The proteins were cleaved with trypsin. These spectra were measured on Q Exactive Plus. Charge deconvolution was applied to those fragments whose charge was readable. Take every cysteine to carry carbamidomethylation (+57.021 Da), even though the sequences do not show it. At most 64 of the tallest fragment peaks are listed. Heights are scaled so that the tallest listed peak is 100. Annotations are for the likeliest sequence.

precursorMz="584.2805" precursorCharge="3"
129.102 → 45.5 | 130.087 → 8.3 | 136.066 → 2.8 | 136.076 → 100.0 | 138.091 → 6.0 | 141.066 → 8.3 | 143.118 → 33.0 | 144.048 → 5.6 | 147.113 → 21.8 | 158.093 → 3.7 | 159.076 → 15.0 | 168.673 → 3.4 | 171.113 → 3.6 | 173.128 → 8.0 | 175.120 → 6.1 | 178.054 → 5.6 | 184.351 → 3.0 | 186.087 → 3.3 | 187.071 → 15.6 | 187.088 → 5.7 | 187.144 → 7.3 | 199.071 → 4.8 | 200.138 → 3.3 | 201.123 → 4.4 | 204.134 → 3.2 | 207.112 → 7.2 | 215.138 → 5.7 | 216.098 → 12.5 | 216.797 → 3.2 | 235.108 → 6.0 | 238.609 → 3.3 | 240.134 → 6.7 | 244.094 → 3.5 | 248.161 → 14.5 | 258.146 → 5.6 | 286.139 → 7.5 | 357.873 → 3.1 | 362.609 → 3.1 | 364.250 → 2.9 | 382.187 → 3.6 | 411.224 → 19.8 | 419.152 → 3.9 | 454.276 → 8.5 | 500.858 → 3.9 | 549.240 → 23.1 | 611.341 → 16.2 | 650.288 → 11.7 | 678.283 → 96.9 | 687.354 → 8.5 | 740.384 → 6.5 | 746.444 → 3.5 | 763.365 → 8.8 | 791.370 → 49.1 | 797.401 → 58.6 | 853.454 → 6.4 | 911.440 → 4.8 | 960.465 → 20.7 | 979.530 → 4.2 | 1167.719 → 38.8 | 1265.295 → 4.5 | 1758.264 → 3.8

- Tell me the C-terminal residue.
  Lysine, symbol K.

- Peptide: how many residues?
  The peptide is 15 residues long.

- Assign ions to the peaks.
  * 147.113 = y1 +K
* 248.161 = y2 +T
* 411.224 = y3 +Y
* 611.341 = y5 +SI
* 740.384 = y6 +E
* 797.401 = y7 +G
* 960.465 = y8 +Y
* 549.240 = b5
* 678.283 = b6 +E
* 791.370 = b7 +I
* 129.102 = y1-H2O
* 130.087 = y1-NH3
* 650.288 = a6
* 159.076 = internal-GE-CO
* 173.128 = internal-SI-CO
* 187.071 = internal-GE
* 201.123 = internal-SI
* 136.076 = imm. Y

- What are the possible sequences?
  YRGGDEIYGESIYTK
Match confidence: very high
Runners-up: none in contention

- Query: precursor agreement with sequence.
  By calculation the m/z is 584.2809, which means an error of -0.7 ppm.

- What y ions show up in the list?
  y1, y2, y3, y5, y6, y7 and y8.

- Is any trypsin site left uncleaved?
  After R2; 1 in total.

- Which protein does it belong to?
  TonB-dependent receptor (BKM63_05710, A0A1J7CLE5), residues 333 to 347 (shared; other genes: 1).